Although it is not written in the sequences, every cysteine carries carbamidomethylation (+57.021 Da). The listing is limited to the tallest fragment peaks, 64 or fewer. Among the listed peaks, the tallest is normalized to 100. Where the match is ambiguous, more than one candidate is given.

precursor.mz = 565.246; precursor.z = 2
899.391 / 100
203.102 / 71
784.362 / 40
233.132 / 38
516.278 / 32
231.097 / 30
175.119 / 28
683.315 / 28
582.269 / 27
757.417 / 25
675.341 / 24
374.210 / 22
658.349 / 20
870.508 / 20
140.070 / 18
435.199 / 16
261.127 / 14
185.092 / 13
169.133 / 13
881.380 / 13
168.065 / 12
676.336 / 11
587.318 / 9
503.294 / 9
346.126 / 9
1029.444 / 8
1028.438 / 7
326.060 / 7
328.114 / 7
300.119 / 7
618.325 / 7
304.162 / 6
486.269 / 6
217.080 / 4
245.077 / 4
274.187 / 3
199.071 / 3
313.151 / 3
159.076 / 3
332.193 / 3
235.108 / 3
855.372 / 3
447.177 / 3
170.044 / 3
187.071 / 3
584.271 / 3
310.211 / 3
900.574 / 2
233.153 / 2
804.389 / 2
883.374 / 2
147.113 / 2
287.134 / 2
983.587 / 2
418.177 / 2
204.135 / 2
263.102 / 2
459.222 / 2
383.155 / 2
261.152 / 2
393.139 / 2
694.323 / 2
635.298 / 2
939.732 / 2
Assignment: TEDTTFMER [99%]
Theoretical neutral mass: 1128.4757 Da
Intensity explained: 52%
Backbone bonds with an ion: 8 of 8
Neutral mass: 1128.477 Da
Peaks accounted for:
| m/z | ion |
|---|---|
| 899.391 | y7 |
| 203.102 | a2 |
| 784.362 | y6 |
| 231.097 | b2 |
| 175.119 | y1 |
| 683.315 | y5 |
| 582.269 | y4 |
| 435.199 | y3 |
| 881.380 | y7-18 |
| 346.126 | b3 |
| 1029.444 | y8 isotope |
| 1028.438 | y8 |
| 328.114 | b3-18 |
| 304.162 | y2 |
| 217.080 | int DT |
| 245.077 | int ED |
| 199.071 | int DT-18 |
| 447.177 | b4 |
| 287.134 | y2-17 |
| 418.177 | y3-17 |
Likely also present: M(+15.99)IIVAAPSGAGK [z=2] - y1 147.113, y2 204.135, b2 261.127, y4 332.193, b3 374.210, y6 516.278, y7 587.318, y8 658.349, y9 757.417, y10 870.508, y11 983.587

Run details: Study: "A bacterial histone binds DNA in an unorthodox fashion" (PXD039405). Experimental condition: organism: Bdellovibrio bacteriovorus; material: cells; extract: whole cell extract; method: Q Exactive, HCD, 120 min gradient. Protease used: trypsin. For these spectra the fragmentation method was HCD.